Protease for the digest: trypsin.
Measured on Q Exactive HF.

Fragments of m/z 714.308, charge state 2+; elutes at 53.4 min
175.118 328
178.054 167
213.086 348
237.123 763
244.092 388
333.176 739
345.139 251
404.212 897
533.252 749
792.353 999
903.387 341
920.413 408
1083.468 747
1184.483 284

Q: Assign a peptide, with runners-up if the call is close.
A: GGETYQC[Carbamidomethyl]VEAGEK (0.99)

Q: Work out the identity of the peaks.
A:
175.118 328 ?
178.054 167 ?
213.086 348 ?
237.123 763 ?
244.092 388 b3
333.176 739 y3
345.139 251 b4
404.212 897 y4
533.252 749 y5
792.353 999 y7
903.387 341 y8-NH3
920.413 408 y8
1083.468 747 y9
1184.483 284 ?

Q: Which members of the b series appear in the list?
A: b3 and b4.

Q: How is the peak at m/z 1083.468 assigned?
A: The ion y9 accounts for m/z 1083.468: the last 9 residues (YQCVEAGEK), charge 1+.

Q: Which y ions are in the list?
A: y3, y4, y5, y7, y8 and y9.

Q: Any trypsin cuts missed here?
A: No site was missed.